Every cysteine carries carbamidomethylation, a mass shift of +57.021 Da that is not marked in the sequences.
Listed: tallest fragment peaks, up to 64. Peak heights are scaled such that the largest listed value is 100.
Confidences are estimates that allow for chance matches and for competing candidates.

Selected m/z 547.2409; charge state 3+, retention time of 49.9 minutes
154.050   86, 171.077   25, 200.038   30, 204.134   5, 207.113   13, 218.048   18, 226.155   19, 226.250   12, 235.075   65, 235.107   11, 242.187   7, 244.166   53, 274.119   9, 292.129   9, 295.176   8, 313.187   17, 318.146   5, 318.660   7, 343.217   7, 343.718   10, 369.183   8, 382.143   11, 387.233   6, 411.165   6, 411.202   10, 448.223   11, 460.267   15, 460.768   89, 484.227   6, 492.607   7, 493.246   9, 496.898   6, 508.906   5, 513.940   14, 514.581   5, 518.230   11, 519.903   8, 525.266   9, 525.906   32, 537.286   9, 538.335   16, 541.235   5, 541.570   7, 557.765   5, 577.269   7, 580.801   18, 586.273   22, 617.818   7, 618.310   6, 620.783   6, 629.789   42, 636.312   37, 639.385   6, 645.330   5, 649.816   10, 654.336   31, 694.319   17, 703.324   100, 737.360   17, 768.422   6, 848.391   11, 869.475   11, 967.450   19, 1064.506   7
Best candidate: SM[Oxidation]FSGFTETPKS[Phospho]PK
Assignment confidence: 0.99
Modifications: oxidation on M2 and phosphorylation on S12
Formula: C69H107N16O26PS
Precursor error: +0.5 ppm
Cleavages seen: 10 of 13
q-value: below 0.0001
Neutral mass: 1638.701 Da
Order not shown by the fragments: T7-E8, P10-K11, P13-K14
Peak identities: 703.324 (y12++); 235.075 (b2); 244.166 (y2); 629.789 (y11++); 636.312 (y5); 525.906 (precursor-CH4SO+++); 654.336 (y12-H3PO4++); 171.077 (b2-CH4SO); 586.273 (y10++); 226.155 (y2-H2O); 967.450 (y8); 580.801 (y11-H3PO4++); 313.187 (y3-H3PO4); 737.360 (y6); 694.319 (y12-H2O++); 538.335 (y5-H3PO4); 207.113 (internal FS-CO); 869.475 (y8-H3PO4); 382.143 (b3); 518.230 (y13+++); 848.391 (y7-H2O); 235.107 (internal FS); 292.129 (internal FSG); 274.119 (internal FSG-H2O); 537.286 (y10-H3PO4++); 369.183 (y6++); 318.660 (y5++); 577.269 (y10-H2O++); 541.570 (precursor-NH3+++); 639.385 (y6-H3PO4); 620.783 (y11-H2O++); 411.165 (y3); 768.422 (y7-H3PO4); 484.227 (y8++); 514.581 (precursor-H3PO4+++); 541.235 (precursor-H2O+++); 557.765 (y9++); 318.146 (b3-CH4SO)

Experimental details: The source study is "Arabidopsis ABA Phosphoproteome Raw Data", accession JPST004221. The sample under study is from Arabidopsis thaliana. Recorded for this sample: strain: Col-0; genotype: wild type; material: shoot; treatment: abscisic acid (ABA); dose: 50 µM; time: 90 min; extract: phosphopeptide enrichment (HAMMOC). Enzymatic digestion was performed using trypsin. Acquisition: HCD on Q Exactive.